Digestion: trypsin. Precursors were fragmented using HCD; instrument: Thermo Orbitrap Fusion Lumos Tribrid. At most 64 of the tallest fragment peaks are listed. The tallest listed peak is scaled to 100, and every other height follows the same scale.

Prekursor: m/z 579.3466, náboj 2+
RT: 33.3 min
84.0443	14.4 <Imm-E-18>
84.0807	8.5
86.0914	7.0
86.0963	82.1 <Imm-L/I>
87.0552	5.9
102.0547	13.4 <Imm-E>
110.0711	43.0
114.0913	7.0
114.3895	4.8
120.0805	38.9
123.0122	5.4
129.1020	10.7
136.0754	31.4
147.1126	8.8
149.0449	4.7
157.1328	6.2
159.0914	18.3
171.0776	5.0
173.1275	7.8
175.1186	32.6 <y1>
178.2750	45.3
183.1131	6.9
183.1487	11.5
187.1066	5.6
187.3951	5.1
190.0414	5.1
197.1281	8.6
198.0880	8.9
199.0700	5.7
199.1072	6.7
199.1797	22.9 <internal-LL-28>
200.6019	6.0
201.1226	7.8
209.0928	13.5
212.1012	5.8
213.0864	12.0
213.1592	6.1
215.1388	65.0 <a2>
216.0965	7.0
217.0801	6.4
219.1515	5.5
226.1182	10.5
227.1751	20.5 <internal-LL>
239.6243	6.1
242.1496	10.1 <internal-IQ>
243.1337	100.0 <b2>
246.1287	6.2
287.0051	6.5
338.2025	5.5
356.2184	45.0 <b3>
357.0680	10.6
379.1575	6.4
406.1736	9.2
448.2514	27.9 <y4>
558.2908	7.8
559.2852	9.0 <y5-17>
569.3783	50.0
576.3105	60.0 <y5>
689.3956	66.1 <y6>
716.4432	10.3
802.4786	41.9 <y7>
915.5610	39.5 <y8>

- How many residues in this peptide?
  A total of 10 residues.

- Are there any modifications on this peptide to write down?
  No, nothing to report.

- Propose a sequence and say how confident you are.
  LELLIQTATR, 0.99

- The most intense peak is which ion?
  The signal at m/z 243.1337 is annotated b2: the first 2 residues (LE), charge 1+.